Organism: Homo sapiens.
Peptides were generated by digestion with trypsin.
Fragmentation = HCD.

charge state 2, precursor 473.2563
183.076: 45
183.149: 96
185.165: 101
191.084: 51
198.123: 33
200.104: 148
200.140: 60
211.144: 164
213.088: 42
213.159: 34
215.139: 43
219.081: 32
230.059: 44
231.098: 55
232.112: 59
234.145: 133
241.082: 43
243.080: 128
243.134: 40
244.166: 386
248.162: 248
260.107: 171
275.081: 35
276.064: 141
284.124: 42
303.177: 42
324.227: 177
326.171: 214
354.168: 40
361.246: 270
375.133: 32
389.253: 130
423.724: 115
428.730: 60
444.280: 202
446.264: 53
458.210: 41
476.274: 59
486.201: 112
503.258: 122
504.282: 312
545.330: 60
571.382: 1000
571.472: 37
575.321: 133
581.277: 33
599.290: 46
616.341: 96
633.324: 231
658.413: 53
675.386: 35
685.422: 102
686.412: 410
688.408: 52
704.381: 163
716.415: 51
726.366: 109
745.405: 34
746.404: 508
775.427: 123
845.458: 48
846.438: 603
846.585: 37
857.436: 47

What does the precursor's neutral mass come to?
Neutral mass = 2 × (m/z − 1.00728) = 944.498 Da.

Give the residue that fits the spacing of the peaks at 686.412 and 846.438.
The separation is 160.026, consistent with cysteine (C) with carbamidomethylation at residue mass 160.031.

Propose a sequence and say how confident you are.
1. VC(+57.02)N(+0.98)PIITK (confident)

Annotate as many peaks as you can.
232.11 = a2; 248.16 = y2; 260.11 = b2; 324.23 = internal-PII; 326.17 = internal-N(+0.98)PI; 361.25 = y3; 375.13 = b3; 423.72 = y7^2; 486.20 = internal-C(+57.02)N(+0.98)PI; 571.38 = y5; 686.41 = y6; 846.44 = y7

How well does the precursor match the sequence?
We calculate m/z 473.2573, so the error is -2.2 ppm.

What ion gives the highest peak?
mz=571.382; ion=y5; description=the last 5 residues (PIITK), charge 1+

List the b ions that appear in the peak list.
b2 and b3.